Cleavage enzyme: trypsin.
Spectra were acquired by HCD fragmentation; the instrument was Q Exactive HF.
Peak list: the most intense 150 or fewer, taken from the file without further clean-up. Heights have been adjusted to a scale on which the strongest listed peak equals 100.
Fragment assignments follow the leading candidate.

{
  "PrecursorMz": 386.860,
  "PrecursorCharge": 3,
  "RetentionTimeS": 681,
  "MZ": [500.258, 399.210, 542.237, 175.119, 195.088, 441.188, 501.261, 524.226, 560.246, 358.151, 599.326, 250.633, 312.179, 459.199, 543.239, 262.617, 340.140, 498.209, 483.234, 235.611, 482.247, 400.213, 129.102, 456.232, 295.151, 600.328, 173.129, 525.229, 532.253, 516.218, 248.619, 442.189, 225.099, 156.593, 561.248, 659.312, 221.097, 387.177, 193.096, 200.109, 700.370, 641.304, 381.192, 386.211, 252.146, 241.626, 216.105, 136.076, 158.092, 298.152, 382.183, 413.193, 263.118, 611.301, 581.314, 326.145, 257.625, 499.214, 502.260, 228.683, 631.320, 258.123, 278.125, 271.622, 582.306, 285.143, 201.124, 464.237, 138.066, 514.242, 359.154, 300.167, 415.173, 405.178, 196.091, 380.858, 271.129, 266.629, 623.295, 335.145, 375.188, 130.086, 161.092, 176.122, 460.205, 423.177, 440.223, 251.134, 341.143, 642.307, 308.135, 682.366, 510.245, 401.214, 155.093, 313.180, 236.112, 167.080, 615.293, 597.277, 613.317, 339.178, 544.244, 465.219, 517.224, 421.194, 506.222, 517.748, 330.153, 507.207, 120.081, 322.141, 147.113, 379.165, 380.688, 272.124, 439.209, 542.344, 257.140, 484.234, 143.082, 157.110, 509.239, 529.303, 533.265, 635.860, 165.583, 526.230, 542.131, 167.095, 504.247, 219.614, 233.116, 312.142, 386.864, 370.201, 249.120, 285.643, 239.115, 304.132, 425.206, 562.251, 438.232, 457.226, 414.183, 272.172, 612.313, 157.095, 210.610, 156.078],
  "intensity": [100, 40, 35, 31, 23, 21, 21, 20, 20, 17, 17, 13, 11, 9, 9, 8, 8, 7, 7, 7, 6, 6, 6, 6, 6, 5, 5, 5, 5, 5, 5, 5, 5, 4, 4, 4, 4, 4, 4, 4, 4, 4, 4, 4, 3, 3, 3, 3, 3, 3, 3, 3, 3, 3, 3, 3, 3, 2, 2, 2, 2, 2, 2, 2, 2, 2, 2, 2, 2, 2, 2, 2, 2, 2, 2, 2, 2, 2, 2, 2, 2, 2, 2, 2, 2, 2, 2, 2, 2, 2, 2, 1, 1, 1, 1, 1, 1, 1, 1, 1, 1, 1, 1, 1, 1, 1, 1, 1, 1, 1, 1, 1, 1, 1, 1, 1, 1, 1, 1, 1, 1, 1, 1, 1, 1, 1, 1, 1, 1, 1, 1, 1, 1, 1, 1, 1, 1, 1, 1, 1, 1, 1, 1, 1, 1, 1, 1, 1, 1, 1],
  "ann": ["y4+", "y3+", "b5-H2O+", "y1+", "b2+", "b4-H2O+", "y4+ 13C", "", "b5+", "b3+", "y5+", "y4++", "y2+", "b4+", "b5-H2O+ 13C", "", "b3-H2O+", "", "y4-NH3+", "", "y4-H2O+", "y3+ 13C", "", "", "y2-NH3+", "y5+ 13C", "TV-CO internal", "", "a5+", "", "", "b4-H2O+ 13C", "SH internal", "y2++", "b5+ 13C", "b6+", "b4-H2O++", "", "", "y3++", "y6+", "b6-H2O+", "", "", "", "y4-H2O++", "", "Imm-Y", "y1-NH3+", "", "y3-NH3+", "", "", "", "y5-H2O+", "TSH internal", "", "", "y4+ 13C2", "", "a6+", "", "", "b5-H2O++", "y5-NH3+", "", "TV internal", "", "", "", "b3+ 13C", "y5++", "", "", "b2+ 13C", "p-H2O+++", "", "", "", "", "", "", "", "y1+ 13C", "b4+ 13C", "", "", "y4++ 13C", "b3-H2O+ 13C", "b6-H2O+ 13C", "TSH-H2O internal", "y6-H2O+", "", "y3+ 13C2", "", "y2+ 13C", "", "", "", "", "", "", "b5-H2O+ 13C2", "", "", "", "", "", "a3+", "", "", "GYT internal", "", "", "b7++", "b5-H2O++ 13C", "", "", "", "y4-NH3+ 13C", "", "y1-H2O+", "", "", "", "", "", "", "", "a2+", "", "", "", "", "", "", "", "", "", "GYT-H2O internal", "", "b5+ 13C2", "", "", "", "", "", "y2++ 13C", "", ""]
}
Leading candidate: HGYTTVTSHR
Chance of being right: 99%
Modifications: none
Elemental formula: C49H75N17O16
Calculated monoisotopic mass: 1157.5578 Da
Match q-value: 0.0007
Neutral mass: 1157.558 Da
Stretches of unproven order: H1-G2